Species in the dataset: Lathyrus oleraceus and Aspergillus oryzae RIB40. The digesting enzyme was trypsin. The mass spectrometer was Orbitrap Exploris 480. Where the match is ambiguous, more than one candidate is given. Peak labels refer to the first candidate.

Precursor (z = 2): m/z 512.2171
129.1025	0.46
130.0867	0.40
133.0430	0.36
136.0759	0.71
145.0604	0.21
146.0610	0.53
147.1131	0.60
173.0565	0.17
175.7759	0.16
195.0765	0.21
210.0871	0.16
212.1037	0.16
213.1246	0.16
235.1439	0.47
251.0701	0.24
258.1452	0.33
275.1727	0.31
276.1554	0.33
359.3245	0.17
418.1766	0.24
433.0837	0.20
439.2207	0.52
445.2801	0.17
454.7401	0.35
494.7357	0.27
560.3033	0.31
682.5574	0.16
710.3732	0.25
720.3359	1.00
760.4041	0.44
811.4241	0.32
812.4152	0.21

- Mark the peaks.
  147.1131 y1, 275.1727 y2, 445.2801 y4, 560.3033 y5, 720.3359 y6, 173.0565 b2, 129.1025 y1-18, 130.0867 y1-17, 258.1452 y2-17, 145.0604 a2, 133.0430 imm C(cam)

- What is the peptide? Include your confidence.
  DGMC(cam)DGIQK - 99%

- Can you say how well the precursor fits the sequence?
  m/z calculated: 512.2153. Resulting error: +3.4 ppm.

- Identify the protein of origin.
  1,3-beta-glucanosyltransferase (AO090001000635, Q2UMT1, Aspergillus oryzae), residues 383 to 391.